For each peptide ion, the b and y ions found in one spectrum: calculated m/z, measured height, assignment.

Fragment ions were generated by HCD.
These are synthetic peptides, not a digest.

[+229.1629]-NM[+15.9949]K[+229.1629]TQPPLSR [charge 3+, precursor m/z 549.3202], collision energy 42
175.12 : 1000 [y1] / 262.15 : 135 [y2] / 285.17 : 77 [y5++] / 344.21 : 308 [b1] / 375.24 : 38 [y3]
424.76 : 154 [b3++] / 472.29 : 250 [y4] / 475.28 : 135 [b4++] / 539.31 : 519 [b5++] / 569.34 : 981 [y5]
578.36 : 327 [y8++] / 692.90 : 38 [b8++] / 697.40 : 346 [y6] / 798.45 : 231 [y7] / 1271.72 : 77 [b7]

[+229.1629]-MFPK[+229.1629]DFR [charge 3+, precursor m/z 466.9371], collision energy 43
175.12 : 310 [y1] / 322.19 : 1000 [y2] / 361.21 : 250 [b1] / 437.21 : 20 [y3] / 446.27 : 30 [y5++]
481.80 : 50 [b4++] / 508.28 : 200 [b2] / 519.80 : 20 [y6++] / 539.31 : 170 [b5++] / 891.52 : 10 [y5]

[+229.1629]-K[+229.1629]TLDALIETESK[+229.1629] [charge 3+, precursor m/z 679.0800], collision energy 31
376.28 : 120 [y1] / 401.28 : 80 [b3++] / 458.80 : 760 [b4++] / 463.31 : 360 [y2] / 494.32 : 440 [b5++]
550.86 : 1000 [b6++] / 592.35 : 240 [y3] / 607.40 : 680 [b7++] / 671.92 : 600 [b8++] / 693.40 : 480 [y4]
722.44 : 160 [b9++] / 786.97 : 160 [b10++] / 822.44 : 560 [y5] / 830.48 : 40 [b11++] / 916.59 : 40 [b4]
935.52 : 240 [y6] / 987.62 : 80 [b5] / 1048.61 : 40 [y7] / 1100.71 : 120 [b6] / 1119.65 : 200 [y8]
1213.79 : 40 [b7]

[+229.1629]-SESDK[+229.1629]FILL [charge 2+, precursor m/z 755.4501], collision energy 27
245.19 : 20 [y2] / 317.20 : 40 [b1] / 446.24 : 80 [b2] / 503.28 : 70 [b5++] / 533.28 : 10 [b3]
576.82 : 250 [b6++] / 633.36 : 1000 [b7++] / 648.30 : 260 [b4] / 689.90 : 970 [b8++] / 862.60 : 110 [y5]
1064.66 : 20 [y7]

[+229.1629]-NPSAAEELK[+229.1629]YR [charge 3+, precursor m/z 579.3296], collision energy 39
175.12 : 510 [y1] / 338.18 : 90 [y2] / 344.21 : 1000 [b1] / 348.22 : 40 [y3++] / 404.77 : 420 [y4++]
441.27 : 20 [b2] / 469.29 : 410 [y5++] / 528.30 : 120 [b3] / 533.81 : 40 [y6++] / 569.33 : 80 [y7++]
599.34 : 240 [b4] / 604.85 : 60 [y8++] / 648.36 : 80 [y9++] / 670.37 : 160 [b5] / 695.44 : 30 [y3]
696.89 : 900 [y10++] / 699.90 : 200 [b9++] / 781.43 : 150 [b10++] / 799.41 : 130 [b6] / 808.52 : 30 [y4]
928.46 : 80 [b7] / 937.57 : 30 [y5] / 1041.54 : 20 [b8] / 1066.61 : 30 [y6] / 1137.65 : 40 [y7]
1208.68 : 30 [y8] / 1295.72 : 20 [y9] / 1392.77 : 20 [y10]

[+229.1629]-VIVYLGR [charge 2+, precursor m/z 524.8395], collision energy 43
175.12 : 1000 [y1] / 232.14 : 160 [y2] / 329.24 : 700 [b1] / 345.22 : 100 [y3] / 442.32 : 740 [b2]
508.29 : 140 [y4] / 541.39 : 950 [b3] / 607.36 : 150 [y5] / 704.45 : 350 [b4] / 720.44 : 240 [y6]
817.54 : 40 [b5]

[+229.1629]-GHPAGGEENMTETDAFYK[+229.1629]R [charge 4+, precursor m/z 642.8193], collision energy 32
175.12 : 28 [y1] / 212.63 : 42 [b2++] / 261.16 : 127 [b3++] / 287.19 : 42 [b1] / 296.67 : 268 [b4++]
325.18 : 127 [b5++] / 353.70 : 127 [b6++] / 418.22 : 310 [b7++] / 424.25 : 1000 [b2] / 457.28 : 352 [y5++]
482.74 : 282 [b8++] / 514.79 : 28 [y6++] / 539.76 : 352 [b9++] / 565.31 : 155 [y7++] / 592.34 : 56 [b4]
605.28 : 99 [b10++] / 629.84 : 225 [y8++] / 649.36 : 42 [b5] / 655.80 : 28 [b11++] / 680.36 : 662 [y9++]
706.38 : 42 [b6] / 715.68 : 324 [y17+++] / 745.88 : 296 [y10++] / 802.90 : 366 [y11++] / 828.36 : 42 [b14++]
835.43 : 70 [b7] / 867.42 : 225 [y12++] / 931.94 : 56 [y13++] / 960.45 : 85 [y14++] / 964.47 : 28 [b8]
988.96 : 479 [y15++] / 1024.48 : 85 [y16++] / 1073.01 : 28 [y17++]

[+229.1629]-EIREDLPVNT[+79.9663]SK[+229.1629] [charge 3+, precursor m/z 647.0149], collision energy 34
314.70 : 30 [b3++] / 359.21 : 40 [b1] / 376.28 : 120 [y1] / 379.22 : 20 [b4++] / 436.74 : 1000 [b5++]
463.31 : 240 [y2] / 472.30 : 20 [b2] / 477.75 : 40 [y6++] / 493.28 : 180 [b6++] / 534.29 : 10 [y7++]
541.81 : 120 [b7++] / 591.34 : 110 [b8++] / 648.36 : 140 [b9++] / 758.36 : 10 [y4] / 790.92 : 10 [y11++]
872.47 : 60 [b5] / 954.49 : 20 [y6] / 985.55 : 30 [b6] / 1067.57 : 20 [y7] / 1181.67 : 10 [b8]
1295.72 : 10 [b9]

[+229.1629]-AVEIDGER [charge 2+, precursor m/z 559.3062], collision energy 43
175.12 : 520 [y1] / 301.21 : 310 [b1] / 304.16 : 20 [y2] / 361.18 : 1000 [y3] / 400.28 : 220 [b2]
476.21 : 40 [y4] / 529.32 : 460 [b3] / 589.29 : 90 [y5] / 642.40 : 90 [b4] / 718.34 : 40 [y6]
757.43 : 230 [b5] / 814.45 : 60 [b6] / 817.41 : 50 [y7]

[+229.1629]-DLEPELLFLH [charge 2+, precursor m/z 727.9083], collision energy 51
156.08 : 1000 [y1] / 269.16 : 80 [y2] / 345.20 : 560 [b1] / 458.28 : 320 [b2] / 587.32 : 830 [b3]
684.38 : 100 [b4] / 813.42 : 530 [b5] / 926.50 : 110 [b6] / 1039.59 : 10 [b7]

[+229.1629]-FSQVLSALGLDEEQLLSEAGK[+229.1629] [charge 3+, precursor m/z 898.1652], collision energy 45
376.28 : 330 [y1] / 377.24 : 180 [b1] / 433.30 : 580 [y2] / 464.27 : 140 [b2] / 504.33 : 410 [y3]
592.33 : 790 [b3] / 633.38 : 210 [y4] / 691.40 : 1000 [b4] / 720.41 : 420 [y5] / 804.48 : 530 [b5]
833.49 : 240 [y6] / 891.51 : 380 [b6] / 946.58 : 80 [y7] / 962.55 : 350 [b7] / 1075.63 : 200 [b8]
1132.66 : 290 [b9] / 1360.77 : 80 [b11]

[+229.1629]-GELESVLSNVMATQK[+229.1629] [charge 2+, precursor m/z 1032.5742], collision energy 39
287.19 : 230 [b1] / 376.28 : 780 [y1] / 416.23 : 920 [b2] / 504.33 : 440 [y2] / 529.32 : 480 [b3]
605.38 : 670 [y3] / 658.36 : 990 [b4] / 676.42 : 580 [y4] / 745.39 : 1000 [b5] / 807.46 : 560 [y5]
844.46 : 860 [b6] / 906.53 : 190 [y6] / 957.55 : 580 [b7] / 1020.57 : 190 [y7] / 1044.58 : 300 [b8]
1107.60 : 410 [y8] / 1158.62 : 450 [b9] / 1220.69 : 310 [y9] / 1257.69 : 370 [b10] / 1319.76 : 90 [y10]
1388.73 : 190 [b11] / 1406.79 : 90 [y11] / 1459.77 : 90 [b12] / 1535.83 : 60 [y12]